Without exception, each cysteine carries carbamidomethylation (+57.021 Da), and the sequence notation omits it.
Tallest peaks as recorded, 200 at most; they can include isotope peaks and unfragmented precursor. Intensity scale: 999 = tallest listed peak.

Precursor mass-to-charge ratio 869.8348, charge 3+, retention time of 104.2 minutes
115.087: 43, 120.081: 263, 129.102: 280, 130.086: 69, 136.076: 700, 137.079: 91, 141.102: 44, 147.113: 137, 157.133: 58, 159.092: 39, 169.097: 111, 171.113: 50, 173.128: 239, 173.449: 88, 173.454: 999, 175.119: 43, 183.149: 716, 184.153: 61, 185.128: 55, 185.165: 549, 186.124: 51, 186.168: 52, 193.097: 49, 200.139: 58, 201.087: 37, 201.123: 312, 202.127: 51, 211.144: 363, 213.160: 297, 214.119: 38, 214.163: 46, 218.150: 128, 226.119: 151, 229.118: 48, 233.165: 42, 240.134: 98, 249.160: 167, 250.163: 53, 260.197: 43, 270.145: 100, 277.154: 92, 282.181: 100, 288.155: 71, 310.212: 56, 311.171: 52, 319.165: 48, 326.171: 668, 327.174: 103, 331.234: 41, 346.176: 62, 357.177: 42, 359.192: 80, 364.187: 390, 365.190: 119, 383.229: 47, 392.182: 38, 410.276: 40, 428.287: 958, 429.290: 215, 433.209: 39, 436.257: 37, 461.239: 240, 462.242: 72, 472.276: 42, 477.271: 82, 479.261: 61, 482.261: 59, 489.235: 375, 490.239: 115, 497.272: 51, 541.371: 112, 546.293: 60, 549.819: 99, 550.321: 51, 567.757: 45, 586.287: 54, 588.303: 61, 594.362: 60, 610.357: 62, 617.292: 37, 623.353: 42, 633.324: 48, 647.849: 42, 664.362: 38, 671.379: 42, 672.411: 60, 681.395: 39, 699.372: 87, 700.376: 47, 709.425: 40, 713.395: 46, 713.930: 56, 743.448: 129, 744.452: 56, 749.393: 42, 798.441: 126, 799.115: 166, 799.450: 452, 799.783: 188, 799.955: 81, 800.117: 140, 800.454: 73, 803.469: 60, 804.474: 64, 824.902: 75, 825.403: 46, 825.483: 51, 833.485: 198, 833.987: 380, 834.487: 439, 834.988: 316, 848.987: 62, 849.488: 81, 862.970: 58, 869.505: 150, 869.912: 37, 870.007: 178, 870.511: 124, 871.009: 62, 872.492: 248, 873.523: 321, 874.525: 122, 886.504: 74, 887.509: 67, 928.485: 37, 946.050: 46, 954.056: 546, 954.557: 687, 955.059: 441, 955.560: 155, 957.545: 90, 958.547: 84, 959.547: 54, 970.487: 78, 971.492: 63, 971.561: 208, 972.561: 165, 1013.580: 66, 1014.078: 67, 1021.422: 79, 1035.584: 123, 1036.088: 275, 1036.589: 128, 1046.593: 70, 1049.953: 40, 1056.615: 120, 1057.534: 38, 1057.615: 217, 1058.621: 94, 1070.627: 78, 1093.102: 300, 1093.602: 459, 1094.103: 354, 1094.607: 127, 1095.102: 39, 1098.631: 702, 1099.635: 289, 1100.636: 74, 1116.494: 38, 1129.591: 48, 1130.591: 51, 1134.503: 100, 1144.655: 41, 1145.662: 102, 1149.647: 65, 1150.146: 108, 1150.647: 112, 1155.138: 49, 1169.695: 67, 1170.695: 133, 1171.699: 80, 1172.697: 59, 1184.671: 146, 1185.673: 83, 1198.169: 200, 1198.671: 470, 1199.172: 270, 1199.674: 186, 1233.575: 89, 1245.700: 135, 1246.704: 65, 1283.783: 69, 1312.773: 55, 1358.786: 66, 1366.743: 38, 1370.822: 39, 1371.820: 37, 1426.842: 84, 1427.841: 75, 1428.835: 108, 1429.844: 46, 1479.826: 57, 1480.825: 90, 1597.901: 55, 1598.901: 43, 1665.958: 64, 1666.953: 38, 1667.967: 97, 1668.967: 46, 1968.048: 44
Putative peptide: IVPIDYPIVGDLKNVVEAMIPLAK, 99%
Mods: none | Molecular formula: C122H203N27O33S | Calculated monoisotopic mass: 2606.4757 Da | Explained intensity: 48% | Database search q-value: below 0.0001 | Protein's organism: Sulfurospirillum multivorans | Order not shown by the fragments: I1-V2, G10-L12
Peak assignments:
mz,ion
129.102,y1-H2O
130.086,y1-NH3
136.076,imm Y
137.079,imm Y M+1
147.113,y1
185.165,a2
186.168,a2 M+1
200.139,y2-H2O
201.123,y2-NH3
202.127,y2-NH3 M+1
213.160,b2
214.163,b2 M+1
218.150,y2
282.181,int. PLA
310.212,b3
326.171,int. PID
327.174,int. PID M+1
331.234,y3
392.182,int. IDY
410.276,y4-H2O
428.287,y4
429.290,y4 M+1
482.261,int. PIVGD
489.235,int. PIDY
490.239,int. PIDY M+1
541.371,y5
586.287,int. PIDYP
672.411,y6
699.372,int. PIDYPI
700.376,int. PIDYPI M+1
743.448,y7
744.452,y7 M+1
798.441,b7
799.115,y22+++
799.450,y15++
799.955,y15++ M+1
800.454,y15++ M+2
848.987,y16++
849.488,y16++ M+1
872.492,y8
954.056,y18++
954.557,y18++ M+1
955.059,y18++ M+2
955.560,y18++ M+3
971.561,y9
972.561,y9 M+1
1035.584,y19++
1036.088,y19++ M+1
1036.589,y19++ M+2
1070.627,y10
1093.102,y20++
1093.602,y20++ M+1
1094.103,y20++ M+2
1094.607,y20++ M+3
1149.647,y21++
1150.146,y21++ M+1
1150.647,y21++ M+2
1184.671,y11
1185.673,y11 M+1
1198.169,y22++
1198.671,y22++ M+1
1199.172,y22++ M+2
1199.674,y22++ M+3
1312.773,y12
1597.901,y15
1598.901,y15 M+1

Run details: The study covers Sulfurospirillum multivorans and Sulfurospirillum cavolei NBRC 109482. Sample conditions: material: cells; extract: crude extract, short SDS gel cleanup. Peptides were produced with trypsin as the protease. Fragment spectra were generated by HCD and measured on Orbitrap Fusion.